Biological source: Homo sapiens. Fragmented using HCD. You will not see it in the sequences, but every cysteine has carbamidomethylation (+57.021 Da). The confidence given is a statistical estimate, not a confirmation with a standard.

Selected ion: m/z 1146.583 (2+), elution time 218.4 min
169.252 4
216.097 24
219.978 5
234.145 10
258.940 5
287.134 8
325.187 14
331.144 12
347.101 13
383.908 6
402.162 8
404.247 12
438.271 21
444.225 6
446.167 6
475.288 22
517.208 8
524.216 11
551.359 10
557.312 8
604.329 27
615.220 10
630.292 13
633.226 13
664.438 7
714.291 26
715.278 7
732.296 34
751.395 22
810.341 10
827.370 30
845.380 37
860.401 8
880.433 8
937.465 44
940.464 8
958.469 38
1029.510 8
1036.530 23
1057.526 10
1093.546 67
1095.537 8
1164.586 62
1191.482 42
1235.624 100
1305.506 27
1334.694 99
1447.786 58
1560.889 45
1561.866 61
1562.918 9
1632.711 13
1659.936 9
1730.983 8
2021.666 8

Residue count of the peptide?
23 residues.

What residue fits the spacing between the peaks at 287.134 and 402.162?
The observed gap, 115.028, agrees with the residue mass of aspartate (D), 115.027.

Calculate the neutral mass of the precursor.
Mass (neutral) 2291.151 Da, computed as (m/z − 1.00728) × 2.

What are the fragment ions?
y2+ +SK = 234.145; y4+ +GI = 404.247; y5+ +A = 475.288; y6+ +E = 604.329; y7+ +F = 751.395; y8+ +E = 880.433; y9+ +G = 937.465; y10+ +V = 1036.530; y11+ +G = 1093.546; y12+ +A = 1164.586; y13+ +A = 1235.624; y14+ +V = 1334.694; y15+ +I = 1447.786; y17+ +VL = 1659.936; y18+ +A = 1730.983; b2+ +SQ = 216.097; b3+ +A = 287.134; b4+ +D = 402.162; b6+ +CA = 633.226; b7+ +V = 732.296; b8+ +L = 845.380; b9+ +I = 958.469; b10+ +V = 1057.526; b6-H2O+ = 615.220; b7-H2O+ = 714.291; b7-NH3+ = 715.278; b8-H2O+ = 827.370; b9-H2O+ = 940.464; CAV internal = 331.144; ADC internal = 347.101; CAVL internal = 444.225; DCAV internal = 446.167

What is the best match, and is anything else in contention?
* SQADCAVLIVAAGVGEFEAGISK (99%)